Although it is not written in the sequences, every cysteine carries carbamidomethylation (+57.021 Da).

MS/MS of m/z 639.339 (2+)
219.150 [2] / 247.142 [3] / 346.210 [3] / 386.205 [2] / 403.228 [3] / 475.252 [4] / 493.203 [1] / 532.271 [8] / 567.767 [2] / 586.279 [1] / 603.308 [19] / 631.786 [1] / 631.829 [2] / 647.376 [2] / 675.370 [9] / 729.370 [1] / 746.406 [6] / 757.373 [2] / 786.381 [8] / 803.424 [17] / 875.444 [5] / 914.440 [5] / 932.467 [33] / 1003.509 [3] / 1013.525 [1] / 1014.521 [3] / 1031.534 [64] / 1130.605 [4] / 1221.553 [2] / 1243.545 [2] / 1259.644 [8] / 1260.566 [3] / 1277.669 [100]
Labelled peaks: a2 (219.150), b2 (247.142), b3 (346.210), y3-17 (386.205), y3 (403.228), b4 (475.252), y4 (532.271), y5-17 (586.279), y5 (603.308), a5 (647.376), b5 (675.370), b6 (746.406), y6 (803.424), b7 (875.444), y7 (932.467), b8 (1003.509), y8-18 (1013.525), y8 (1031.534), y9 (1130.605), p (1277.669)
Best hit: FVVEK(+72.02)AEQQK
Chance of being right: 90%
Other contenders: -
Modifications: lactylation on K5 | Molecular formula: C57H92N14O19 | Calculated monoisotopic mass: 1276.6663 Da | Backbone bonds with an ion: 8 of 9 | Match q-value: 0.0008 | Neutral mass: 1276.663 Da

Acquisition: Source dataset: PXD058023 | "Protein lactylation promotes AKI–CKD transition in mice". Material from Mus musculus was analysed. The sample: material: kidney. Cleaved with trypsin. Data acquired on timsTOF Pro. The software merged each recognised isotope cluster into one peak at charge 1.